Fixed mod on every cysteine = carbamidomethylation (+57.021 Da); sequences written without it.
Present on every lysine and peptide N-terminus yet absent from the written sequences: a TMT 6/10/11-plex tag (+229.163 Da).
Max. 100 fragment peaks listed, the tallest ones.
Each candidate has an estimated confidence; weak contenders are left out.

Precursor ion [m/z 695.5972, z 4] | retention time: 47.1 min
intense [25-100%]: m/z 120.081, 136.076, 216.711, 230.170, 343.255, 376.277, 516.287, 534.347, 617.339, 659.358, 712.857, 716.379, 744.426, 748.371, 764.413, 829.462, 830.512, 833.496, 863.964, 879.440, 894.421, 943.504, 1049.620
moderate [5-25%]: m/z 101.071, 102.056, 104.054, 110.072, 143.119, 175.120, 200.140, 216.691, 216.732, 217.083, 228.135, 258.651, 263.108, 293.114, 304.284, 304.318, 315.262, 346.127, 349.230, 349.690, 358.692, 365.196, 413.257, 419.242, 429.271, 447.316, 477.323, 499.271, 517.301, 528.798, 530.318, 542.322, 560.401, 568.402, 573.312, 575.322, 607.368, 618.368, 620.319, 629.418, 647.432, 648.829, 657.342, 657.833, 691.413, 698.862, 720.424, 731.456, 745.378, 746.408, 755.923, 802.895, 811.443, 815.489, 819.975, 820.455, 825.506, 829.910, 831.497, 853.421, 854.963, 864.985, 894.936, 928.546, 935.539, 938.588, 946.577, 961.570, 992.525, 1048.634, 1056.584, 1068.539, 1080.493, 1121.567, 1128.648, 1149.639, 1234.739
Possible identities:
  ITYHPDGPEGQAYEIDFTPPFR (99%)
PTMs: only the fixed ones
Elemental formula: C126[13C]4H184N29[15N]O38
Calculated mass: 2778.3492 Da
Cleavages seen: 15 of 21
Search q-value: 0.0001
Ions assigned:
101.071 Q immonium
102.056 E immonium
110.072 H immonium
120.081 F immonium
136.076 Y immonium
175.120 y1
230.170 cleaved tag
258.651 y4++
315.262 a1
343.255 b1
419.242 y3
499.271 y4-NH3
607.368 b3
617.339 y5
620.319 b9++
648.829 b10++
712.857 b11++
744.426 b4
746.408 y6-H2O
748.371 b12++
764.413 y6
829.910 b13++
879.440 y7
894.421 b14++
992.525 y8
1121.567 y9
Probably co-isolated: AQTEGINISEEALNHLGEIGTK [z=4] - y1 376.277, b2 429.271, y2 477.323, b3 530.318, y3 534.347, y4 647.432, b4 659.358, b5 716.379, b6 829.462, y6 833.496, b7 943.504, y7 946.577

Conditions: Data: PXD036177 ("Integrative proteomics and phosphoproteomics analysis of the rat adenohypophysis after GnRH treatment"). The sample under study is from Rattus norvegicus. Digestion enzyme: trypsin. Spectra from Q Exactive HF, fragmentation method HCD.